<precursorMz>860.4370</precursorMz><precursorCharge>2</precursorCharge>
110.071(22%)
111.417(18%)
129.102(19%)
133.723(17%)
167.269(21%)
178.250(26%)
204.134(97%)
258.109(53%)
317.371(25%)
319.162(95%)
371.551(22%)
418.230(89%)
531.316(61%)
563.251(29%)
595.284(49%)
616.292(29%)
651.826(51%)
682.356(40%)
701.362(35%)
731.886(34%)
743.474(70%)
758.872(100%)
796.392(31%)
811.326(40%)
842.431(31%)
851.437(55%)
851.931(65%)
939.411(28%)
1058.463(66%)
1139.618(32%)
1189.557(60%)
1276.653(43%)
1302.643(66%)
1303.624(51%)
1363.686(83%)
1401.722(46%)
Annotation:
y2: 204.134
y3: 319.162
y4: 418.230
y5: 531.316
y10: 1139.618
y11: 1276.653
y12: 1363.686
y12^2: 682.356
y13^2: 731.886
b3: 258.109
b8: 811.326
b9: 939.411
b11: 1189.557
b11^2: 595.284
b12: 1302.643
b12^2: 651.826
b13: 1401.722
b13^2: 701.362
b14^2: 758.872
y1-H2O: 129.102
b6-H2O: 563.251
b10-H2O: 1058.463
precursor-H2O^2: 851.437
precursor-NH3^2: 851.931
immonium H: 110.071
Hits:
* AGEVSHDDKHIIVDGK, probability 99%
Mods: none; Elemental formula: C73H118N22O26; Precursor error: +0.4 ppm; Explained intensity: 80%; Backbone bonds with an ion: 10 of 15; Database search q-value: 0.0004; Measured neutral mass: 1718.859 Da; Order taken from the database: A1-E3, H10-I11, G15-K16

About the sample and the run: Recorded for this sample: organism: Saccharomyces cerevisiae. The proteins had been digested by trypsin. Fragmentation type: HCD.